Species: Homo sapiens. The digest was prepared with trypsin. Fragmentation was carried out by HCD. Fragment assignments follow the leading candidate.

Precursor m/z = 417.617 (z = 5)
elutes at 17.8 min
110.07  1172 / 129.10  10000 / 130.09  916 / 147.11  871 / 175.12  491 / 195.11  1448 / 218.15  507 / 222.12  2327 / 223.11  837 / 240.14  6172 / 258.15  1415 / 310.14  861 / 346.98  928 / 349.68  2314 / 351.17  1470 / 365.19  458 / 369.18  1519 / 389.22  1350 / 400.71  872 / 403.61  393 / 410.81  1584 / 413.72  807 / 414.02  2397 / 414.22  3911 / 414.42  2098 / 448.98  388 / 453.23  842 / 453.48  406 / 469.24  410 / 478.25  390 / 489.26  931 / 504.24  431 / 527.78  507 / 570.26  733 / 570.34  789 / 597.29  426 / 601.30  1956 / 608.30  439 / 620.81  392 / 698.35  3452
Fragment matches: 147.11: y1, 389.22: y3, 195.11: y3^2+, 504.24: y4, 601.30: y5, 698.35: y6, 349.68: y6^2+, 413.72: y7^2+, 478.25: y8^2+, 527.78: y9^2+, 258.15: b2, 129.10: y1-H2O, 130.09: y1-NH3, 469.24: y8-H2O^2+, 240.14: b2-H2O, 369.18: b3-H2O, 620.81: b10-H2O^2+, 414.02: parent-H2O^5+, 414.22: parent-NH3^5+, 310.14: PPD internal, 414.42: parent-NH3^5+ 13C
Match: EKEKEEEKVEKPPDNQK 0.99
Modified residues: none
Bonds covered: 9 of 16
Measured neutral mass: 2083.049 Da
Order not shown by the fragments: E1-K2, E3-K8, N15-Q16